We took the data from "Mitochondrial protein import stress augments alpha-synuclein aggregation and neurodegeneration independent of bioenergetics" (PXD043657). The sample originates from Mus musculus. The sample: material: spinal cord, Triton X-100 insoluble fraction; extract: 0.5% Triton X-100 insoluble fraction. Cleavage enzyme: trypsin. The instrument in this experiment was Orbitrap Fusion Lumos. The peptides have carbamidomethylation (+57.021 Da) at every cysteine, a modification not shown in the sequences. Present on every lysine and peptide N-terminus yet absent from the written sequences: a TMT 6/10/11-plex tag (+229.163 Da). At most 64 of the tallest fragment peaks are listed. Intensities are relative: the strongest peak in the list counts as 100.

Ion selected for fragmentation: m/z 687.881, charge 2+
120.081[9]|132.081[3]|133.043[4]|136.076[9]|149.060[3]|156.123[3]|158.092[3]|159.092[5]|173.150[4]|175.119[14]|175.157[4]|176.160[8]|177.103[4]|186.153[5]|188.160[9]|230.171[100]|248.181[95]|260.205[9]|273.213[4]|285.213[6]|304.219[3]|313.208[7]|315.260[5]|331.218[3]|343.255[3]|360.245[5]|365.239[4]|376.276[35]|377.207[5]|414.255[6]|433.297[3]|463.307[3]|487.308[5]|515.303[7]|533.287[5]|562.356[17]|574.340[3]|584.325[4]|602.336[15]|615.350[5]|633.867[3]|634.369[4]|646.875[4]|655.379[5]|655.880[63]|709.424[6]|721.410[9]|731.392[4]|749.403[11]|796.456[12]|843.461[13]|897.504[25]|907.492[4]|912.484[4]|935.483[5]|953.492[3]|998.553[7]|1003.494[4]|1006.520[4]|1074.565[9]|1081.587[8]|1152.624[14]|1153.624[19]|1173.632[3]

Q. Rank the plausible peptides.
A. M[Oxidation]TTSFWK
Assignment confidence: 0.99

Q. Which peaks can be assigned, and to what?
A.
whole tag 230.171
prec-CH4SO^2 655.880
y1 376.276
y5 897.504
y2 562.356
b4-CH4SO 602.336
y4 796.456
b5-CH4SO 749.403
imm(F) 120.081
y6 998.553
b3-CH4SO 515.303
y3 709.424
b2-CH4SO 414.255
imm(W) 159.092
b6-CH4SO 935.483
b1 377.207

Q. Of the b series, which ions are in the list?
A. b1.